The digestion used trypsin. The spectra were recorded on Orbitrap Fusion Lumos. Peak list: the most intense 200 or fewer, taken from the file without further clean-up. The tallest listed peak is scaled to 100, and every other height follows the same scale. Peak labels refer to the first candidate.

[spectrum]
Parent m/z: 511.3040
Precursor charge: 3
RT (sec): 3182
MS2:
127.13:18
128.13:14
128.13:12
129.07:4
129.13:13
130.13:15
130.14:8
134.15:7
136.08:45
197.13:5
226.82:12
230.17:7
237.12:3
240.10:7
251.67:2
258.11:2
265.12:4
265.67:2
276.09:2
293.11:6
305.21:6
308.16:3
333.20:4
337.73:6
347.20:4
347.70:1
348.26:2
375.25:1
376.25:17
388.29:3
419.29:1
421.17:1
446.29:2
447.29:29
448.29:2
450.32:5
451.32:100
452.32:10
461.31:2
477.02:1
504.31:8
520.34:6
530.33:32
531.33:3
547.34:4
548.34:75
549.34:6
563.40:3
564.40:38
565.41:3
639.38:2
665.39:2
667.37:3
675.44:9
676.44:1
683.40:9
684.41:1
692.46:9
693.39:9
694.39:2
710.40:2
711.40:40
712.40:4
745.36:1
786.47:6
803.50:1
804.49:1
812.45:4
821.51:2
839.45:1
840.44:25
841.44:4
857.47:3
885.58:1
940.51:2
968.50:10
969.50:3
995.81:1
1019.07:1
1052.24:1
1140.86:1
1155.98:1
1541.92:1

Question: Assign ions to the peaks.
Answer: reporter (127.13), reporter (128.13), reporter (128.13), reporter (129.13), reporter (130.13), reporter (130.14), reporter (134.15), Y immonium (136.08), TY-28 internal (237.12), EQ-18 internal (240.10), EQ internal (258.11), TY internal (265.12), YE internal (293.11), whole tag (305.21), a1 (348.26), b1 (376.25), a2 (419.29), YEQ internal (421.17), b2 (447.29), b2 isotope (448.29), y1 (451.32), y1 isotope (452.32), a3 (520.34), b3-18 (530.33), b3-18 isotope (531.33), b3 (548.34), b3 isotope (549.34), y2 (564.40), y2 isotope (565.41), y3-17 (675.44), y3-17 isotope (676.44), a4 (683.40), a4 isotope (684.41), y3 (692.46), b4-18 (693.39), b4-18 isotope (694.39), b4 (711.40), b4 isotope (712.40), y4-18 (803.50), y4-17 (804.49), a5 (812.45), y4 (821.51), b5 (840.44), b5 isotope (841.44), a6 (940.51), b6 (968.50), b6 isotope (969.50)

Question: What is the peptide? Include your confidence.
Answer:
1. [+304.2071]-AATYEQIK[+304.2071] | confident

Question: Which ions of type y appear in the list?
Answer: y1, y2, y3 and y4.

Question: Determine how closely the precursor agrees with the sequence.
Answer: Error -0.1 ppm vs. calculated m/z 511.3040.